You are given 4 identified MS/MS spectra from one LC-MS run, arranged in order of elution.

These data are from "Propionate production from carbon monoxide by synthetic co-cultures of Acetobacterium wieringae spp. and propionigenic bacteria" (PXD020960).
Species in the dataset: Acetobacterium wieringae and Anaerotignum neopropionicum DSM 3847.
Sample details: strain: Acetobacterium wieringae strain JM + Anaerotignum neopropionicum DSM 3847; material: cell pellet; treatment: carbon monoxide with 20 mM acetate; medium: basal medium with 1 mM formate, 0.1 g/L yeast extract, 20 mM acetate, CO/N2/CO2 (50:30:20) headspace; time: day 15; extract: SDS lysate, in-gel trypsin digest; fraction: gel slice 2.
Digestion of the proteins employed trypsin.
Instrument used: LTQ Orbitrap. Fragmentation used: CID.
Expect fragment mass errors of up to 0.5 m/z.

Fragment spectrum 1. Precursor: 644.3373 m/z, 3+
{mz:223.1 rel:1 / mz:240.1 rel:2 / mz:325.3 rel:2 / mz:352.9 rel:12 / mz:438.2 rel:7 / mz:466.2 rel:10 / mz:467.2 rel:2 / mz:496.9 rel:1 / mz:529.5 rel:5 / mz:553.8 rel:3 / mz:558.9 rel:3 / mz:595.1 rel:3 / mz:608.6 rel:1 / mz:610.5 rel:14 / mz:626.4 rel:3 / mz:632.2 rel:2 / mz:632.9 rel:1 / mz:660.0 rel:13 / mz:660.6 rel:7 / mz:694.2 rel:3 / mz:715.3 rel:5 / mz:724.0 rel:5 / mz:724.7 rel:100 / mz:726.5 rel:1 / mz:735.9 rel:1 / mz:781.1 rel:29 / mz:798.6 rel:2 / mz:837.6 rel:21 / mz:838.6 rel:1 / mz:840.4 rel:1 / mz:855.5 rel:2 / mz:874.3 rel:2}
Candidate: EQLIEVLDTLTDREEK (confidence 0.90)
Calculated mass: 1929.9895 Da
Protein: RNA polymerase sigma factor SigA (sigA, A0A136WHH3)
Fragment assignments:
{mz:223.1 rel:1 label:unknown / mz:240.1 rel:2 label:b2-H2O / mz:325.3 rel:2 label:unknown / mz:352.9 rel:12 label:unknown / mz:438.2 rel:7 label:unknown / mz:466.2 rel:10 label:b4-H2O / mz:467.2 rel:2 label:b4-H2O isotope / mz:496.9 rel:1 label:unknown / mz:529.5 rel:5 label:unknown / mz:553.8 rel:3 label:y9++ / mz:558.9 rel:3 label:y14+++ / mz:595.1 rel:3 label:unknown / mz:608.6 rel:1 label:unknown / mz:610.5 rel:14 label:y10++ / mz:626.4 rel:3 label:unknown / mz:632.2 rel:2 label:unknown / mz:632.9 rel:1 label:unknown / mz:660.0 rel:13 label:y11++ / mz:660.6 rel:7 label:unknown / mz:694.2 rel:3 label:unknown / mz:715.3 rel:5 label:y12-H2O++ / mz:724.0 rel:5 label:unknown / mz:724.7 rel:100 label:y12++ / mz:726.5 rel:1 label:unknown / mz:735.9 rel:1 label:unknown / mz:781.1 rel:29 label:y13++ / mz:798.6 rel:2 label:unknown / mz:837.6 rel:21 label:y14++ / mz:838.6 rel:1 label:unknown / mz:840.4 rel:1 label:unknown / mz:855.5 rel:2 label:unknown / mz:874.3 rel:2 label:unknown}

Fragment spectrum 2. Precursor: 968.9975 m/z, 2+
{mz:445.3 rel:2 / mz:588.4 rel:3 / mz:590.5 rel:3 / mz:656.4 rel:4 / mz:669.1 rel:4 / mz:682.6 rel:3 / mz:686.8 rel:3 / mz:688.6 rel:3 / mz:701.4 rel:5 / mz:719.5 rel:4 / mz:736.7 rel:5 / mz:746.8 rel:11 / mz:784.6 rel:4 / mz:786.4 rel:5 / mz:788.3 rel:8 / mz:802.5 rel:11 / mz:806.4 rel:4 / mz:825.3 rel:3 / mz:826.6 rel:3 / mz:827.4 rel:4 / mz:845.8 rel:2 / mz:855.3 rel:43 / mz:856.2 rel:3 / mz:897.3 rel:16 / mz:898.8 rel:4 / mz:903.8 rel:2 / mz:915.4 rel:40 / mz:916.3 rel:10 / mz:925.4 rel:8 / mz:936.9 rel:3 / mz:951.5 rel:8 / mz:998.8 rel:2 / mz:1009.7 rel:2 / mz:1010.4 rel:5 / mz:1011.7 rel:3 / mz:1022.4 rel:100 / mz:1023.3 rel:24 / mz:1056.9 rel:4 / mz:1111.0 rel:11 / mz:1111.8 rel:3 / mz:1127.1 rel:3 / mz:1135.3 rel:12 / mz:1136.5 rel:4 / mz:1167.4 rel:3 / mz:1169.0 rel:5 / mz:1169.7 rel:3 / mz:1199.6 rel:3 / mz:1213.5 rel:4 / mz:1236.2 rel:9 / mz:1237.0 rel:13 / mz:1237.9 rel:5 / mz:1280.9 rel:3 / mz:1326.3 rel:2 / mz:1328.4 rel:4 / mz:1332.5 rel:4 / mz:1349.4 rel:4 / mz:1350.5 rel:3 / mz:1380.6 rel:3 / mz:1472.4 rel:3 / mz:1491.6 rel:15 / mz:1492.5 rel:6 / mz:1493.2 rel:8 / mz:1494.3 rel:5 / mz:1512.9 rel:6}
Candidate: VEPVYITLPGWMSDTTK (confidence 0.99)
Calculated mass: 1935.9652 Da
Protein: Adenylosuccinate synthetase (purA, A0A5D0WUW0)
Fragment assignments:
{mz:445.3 rel:2 label:unknown / mz:588.4 rel:3 label:b5 / mz:590.5 rel:3 label:unknown / mz:656.4 rel:4 label:unknown / mz:669.1 rel:4 label:unknown / mz:682.6 rel:3 label:unknown / mz:686.8 rel:3 label:unknown / mz:688.6 rel:3 label:unknown / mz:701.4 rel:5 label:b6 / mz:719.5 rel:4 label:unknown / mz:736.7 rel:5 label:unknown / mz:746.8 rel:11 label:unknown / mz:784.6 rel:4 label:unknown / mz:786.4 rel:5 label:unknown / mz:788.3 rel:8 label:unknown / mz:802.5 rel:11 label:b7 / mz:806.4 rel:4 label:y14++ / mz:825.3 rel:3 label:unknown / mz:826.6 rel:3 label:unknown / mz:827.4 rel:4 label:unknown / mz:845.8 rel:2 label:unknown / mz:855.3 rel:43 label:y15++ / mz:856.2 rel:3 label:unknown / mz:897.3 rel:16 label:b8-H2O / mz:898.8 rel:4 label:unknown / mz:903.8 rel:2 label:unknown / mz:915.4 rel:40 label:b8 / mz:916.3 rel:10 label:b8 isotope / mz:925.4 rel:8 label:y8 / mz:936.9 rel:3 label:unknown / mz:951.5 rel:8 label:unknown / mz:998.8 rel:2 label:unknown / mz:1009.7 rel:2 label:unknown / mz:1010.4 rel:5 label:unknown / mz:1011.7 rel:3 label:unknown / mz:1022.4 rel:100 label:y9 / mz:1023.3 rel:24 label:y9 isotope / mz:1056.9 rel:4 label:unknown / mz:1111.0 rel:11 label:unknown / mz:1111.8 rel:3 label:unknown / mz:1127.1 rel:3 label:unknown / mz:1135.3 rel:12 label:y10 / mz:1136.5 rel:4 label:y10 isotope / mz:1167.4 rel:3 label:unknown / mz:1169.0 rel:5 label:unknown / mz:1169.7 rel:3 label:unknown / mz:1199.6 rel:3 label:unknown / mz:1213.5 rel:4 label:unknown / mz:1236.2 rel:9 label:unknown / mz:1237.0 rel:13 label:unknown / mz:1237.9 rel:5 label:unknown / mz:1280.9 rel:3 label:unknown / mz:1326.3 rel:2 label:unknown / mz:1328.4 rel:4 label:unknown / mz:1332.5 rel:4 label:y12-NH3 / mz:1349.4 rel:4 label:unknown / mz:1350.5 rel:3 label:unknown / mz:1380.6 rel:3 label:unknown / mz:1472.4 rel:3 label:unknown / mz:1491.6 rel:15 label:unknown / mz:1492.5 rel:6 label:unknown / mz:1493.2 rel:8 label:unknown / mz:1494.3 rel:5 label:unknown / mz:1512.9 rel:6 label:unknown}

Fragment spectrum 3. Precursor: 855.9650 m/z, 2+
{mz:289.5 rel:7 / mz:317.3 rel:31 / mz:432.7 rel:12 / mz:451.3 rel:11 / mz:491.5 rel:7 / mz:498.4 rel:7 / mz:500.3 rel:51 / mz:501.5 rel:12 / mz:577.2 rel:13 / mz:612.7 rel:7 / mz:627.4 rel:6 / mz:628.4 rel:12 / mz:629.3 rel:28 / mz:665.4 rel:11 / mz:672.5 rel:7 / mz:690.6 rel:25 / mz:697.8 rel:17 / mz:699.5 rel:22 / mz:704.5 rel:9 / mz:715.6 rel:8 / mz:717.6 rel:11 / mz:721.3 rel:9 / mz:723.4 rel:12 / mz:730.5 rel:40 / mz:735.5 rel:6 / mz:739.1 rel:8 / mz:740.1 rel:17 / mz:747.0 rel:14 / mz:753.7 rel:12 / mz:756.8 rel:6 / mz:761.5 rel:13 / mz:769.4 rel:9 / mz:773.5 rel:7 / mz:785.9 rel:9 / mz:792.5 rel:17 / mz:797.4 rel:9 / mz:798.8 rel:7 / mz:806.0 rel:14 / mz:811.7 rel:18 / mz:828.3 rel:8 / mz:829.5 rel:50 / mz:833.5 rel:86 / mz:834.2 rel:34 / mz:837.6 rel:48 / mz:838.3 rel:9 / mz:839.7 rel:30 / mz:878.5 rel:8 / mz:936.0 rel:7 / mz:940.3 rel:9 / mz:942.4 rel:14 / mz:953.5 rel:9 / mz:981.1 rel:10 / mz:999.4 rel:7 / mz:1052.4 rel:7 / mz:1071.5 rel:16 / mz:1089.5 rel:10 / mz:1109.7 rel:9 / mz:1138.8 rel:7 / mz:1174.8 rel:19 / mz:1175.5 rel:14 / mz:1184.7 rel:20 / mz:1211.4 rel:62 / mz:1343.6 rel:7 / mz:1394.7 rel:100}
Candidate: C[Carbamidomethyl]GVPLIEIVTEPDLR (confidence 0.99)
Calculated mass: 1709.9022 Da
Fragment assignments:
{mz:289.5 rel:7 label:unknown / mz:317.3 rel:31 label:b3 / mz:432.7 rel:12 label:unknown / mz:451.3 rel:11 label:unknown / mz:491.5 rel:7 label:unknown / mz:498.4 rel:7 label:unknown / mz:500.3 rel:51 label:y4 / mz:501.5 rel:12 label:y4 isotope / mz:577.2 rel:13 label:unknown / mz:612.7 rel:7 label:unknown / mz:627.4 rel:6 label:unknown / mz:628.4 rel:12 label:unknown / mz:629.3 rel:28 label:y5 / mz:665.4 rel:11 label:unknown / mz:672.5 rel:7 label:unknown / mz:690.6 rel:25 label:unknown / mz:697.8 rel:17 label:y12++ / mz:699.5 rel:22 label:unknown / mz:704.5 rel:9 label:unknown / mz:715.6 rel:8 label:unknown / mz:717.6 rel:11 label:unknown / mz:721.3 rel:9 label:unknown / mz:723.4 rel:12 label:unknown / mz:730.5 rel:40 label:y6 / mz:735.5 rel:6 label:unknown / mz:739.1 rel:8 label:unknown / mz:740.1 rel:17 label:unknown / mz:747.0 rel:14 label:unknown / mz:753.7 rel:12 label:unknown / mz:756.8 rel:6 label:unknown / mz:761.5 rel:13 label:unknown / mz:769.4 rel:9 label:b7 / mz:773.5 rel:7 label:unknown / mz:785.9 rel:9 label:unknown / mz:792.5 rel:17 label:unknown / mz:797.4 rel:9 label:unknown / mz:798.8 rel:7 label:unknown / mz:806.0 rel:14 label:unknown / mz:811.7 rel:18 label:unknown / mz:828.3 rel:8 label:unknown / mz:829.5 rel:50 label:y7 / mz:833.5 rel:86 label:unknown / mz:834.2 rel:34 label:unknown / mz:837.6 rel:48 label:unknown / mz:838.3 rel:9 label:unknown / mz:839.7 rel:30 label:unknown / mz:878.5 rel:8 label:unknown / mz:936.0 rel:7 label:unknown / mz:940.3 rel:9 label:unknown / mz:942.4 rel:14 label:y8 / mz:953.5 rel:9 label:unknown / mz:981.1 rel:10 label:unknown / mz:999.4 rel:7 label:unknown / mz:1052.4 rel:7 label:unknown / mz:1071.5 rel:16 label:y9 / mz:1089.5 rel:10 label:unknown / mz:1109.7 rel:9 label:unknown / mz:1138.8 rel:7 label:unknown / mz:1174.8 rel:19 label:unknown / mz:1175.5 rel:14 label:unknown / mz:1184.7 rel:20 label:y10 / mz:1211.4 rel:62 label:b11 / mz:1343.6 rel:7 label:unknown / mz:1394.7 rel:100 label:y12}

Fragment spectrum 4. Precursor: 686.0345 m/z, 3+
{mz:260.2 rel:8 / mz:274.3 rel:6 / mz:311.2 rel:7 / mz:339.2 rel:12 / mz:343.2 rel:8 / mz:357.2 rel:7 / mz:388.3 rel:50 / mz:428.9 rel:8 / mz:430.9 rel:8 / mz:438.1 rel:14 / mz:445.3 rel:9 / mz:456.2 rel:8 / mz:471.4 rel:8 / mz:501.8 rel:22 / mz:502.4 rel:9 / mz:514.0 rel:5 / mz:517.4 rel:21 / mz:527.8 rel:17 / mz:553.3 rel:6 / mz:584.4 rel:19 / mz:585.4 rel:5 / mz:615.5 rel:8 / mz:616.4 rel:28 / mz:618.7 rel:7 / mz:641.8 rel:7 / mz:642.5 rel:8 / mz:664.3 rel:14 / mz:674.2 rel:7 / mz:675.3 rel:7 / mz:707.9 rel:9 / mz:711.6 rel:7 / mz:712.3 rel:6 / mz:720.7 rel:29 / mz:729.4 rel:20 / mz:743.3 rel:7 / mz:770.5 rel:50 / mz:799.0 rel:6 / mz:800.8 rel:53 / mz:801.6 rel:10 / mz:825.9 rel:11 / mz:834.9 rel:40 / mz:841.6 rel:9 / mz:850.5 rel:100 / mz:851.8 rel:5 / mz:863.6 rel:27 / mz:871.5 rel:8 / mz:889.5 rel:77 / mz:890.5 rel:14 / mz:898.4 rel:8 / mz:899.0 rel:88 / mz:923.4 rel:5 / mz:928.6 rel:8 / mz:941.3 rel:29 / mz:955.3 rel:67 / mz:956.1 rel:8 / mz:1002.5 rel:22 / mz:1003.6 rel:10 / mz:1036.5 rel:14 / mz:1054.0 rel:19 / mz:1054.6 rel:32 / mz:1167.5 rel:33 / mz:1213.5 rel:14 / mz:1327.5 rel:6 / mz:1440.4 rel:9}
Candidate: EAGVVDAGGQGLIC[Carbamidomethyl]IVEGALK (confidence 0.99)
Calculated mass: 2055.0670 Da
Fragment assignments:
{mz:260.2 rel:8 label:y2 / mz:274.3 rel:6 label:unknown / mz:311.2 rel:7 label:unknown / mz:339.2 rel:12 label:b4-H2O / mz:343.2 rel:8 label:unknown / mz:357.2 rel:7 label:b4 / mz:388.3 rel:50 label:y4 / mz:428.9 rel:8 label:unknown / mz:430.9 rel:8 label:unknown / mz:438.1 rel:14 label:unknown / mz:445.3 rel:9 label:y8++ / mz:456.2 rel:8 label:b5 / mz:471.4 rel:8 label:b11++ / mz:501.8 rel:22 label:y9++ / mz:502.4 rel:9 label:unknown / mz:514.0 rel:5 label:unknown / mz:517.4 rel:21 label:y5 / mz:527.8 rel:17 label:b12++ / mz:553.3 rel:6 label:b6-H2O / mz:584.4 rel:19 label:b13++ / mz:585.4 rel:5 label:unknown / mz:615.5 rel:8 label:unknown / mz:616.4 rel:28 label:y6 / mz:618.7 rel:7 label:unknown / mz:641.8 rel:7 label:unknown / mz:642.5 rel:8 label:unknown / mz:664.3 rel:14 label:b14++ / mz:674.2 rel:7 label:unknown / mz:675.3 rel:7 label:unknown / mz:707.9 rel:9 label:y14++ / mz:711.6 rel:7 label:unknown / mz:712.3 rel:6 label:unknown / mz:720.7 rel:29 label:unknown / mz:729.4 rel:20 label:y7 / mz:743.3 rel:7 label:y15++ / mz:770.5 rel:50 label:b16++ / mz:799.0 rel:6 label:unknown / mz:800.8 rel:53 label:y16++ / mz:801.6 rel:10 label:unknown / mz:825.9 rel:11 label:b17-H2O++ / mz:834.9 rel:40 label:b17++ / mz:841.6 rel:9 label:y17-H2O++ / mz:850.5 rel:100 label:y17++ / mz:851.8 rel:5 label:unknown / mz:863.6 rel:27 label:b18++ / mz:871.5 rel:8 label:y8-H2O / mz:889.5 rel:77 label:y8 / mz:890.5 rel:14 label:y8 isotope / mz:898.4 rel:8 label:unknown / mz:899.0 rel:88 label:b19++ / mz:923.4 rel:5 label:b11-H2O / mz:928.6 rel:8 label:y19++ / mz:941.3 rel:29 label:unknown / mz:955.3 rel:67 label:b20++ or y20-H2O++ / mz:956.1 rel:8 label:unknown / mz:1002.5 rel:22 label:y9 / mz:1003.6 rel:10 label:y9 isotope / mz:1036.5 rel:14 label:b12-H2O / mz:1054.0 rel:19 label:unknown / mz:1054.6 rel:32 label:b12 / mz:1167.5 rel:33 label:unknown / mz:1213.5 rel:14 label:unknown / mz:1327.5 rel:6 label:unknown / mz:1440.4 rel:9 label:unknown}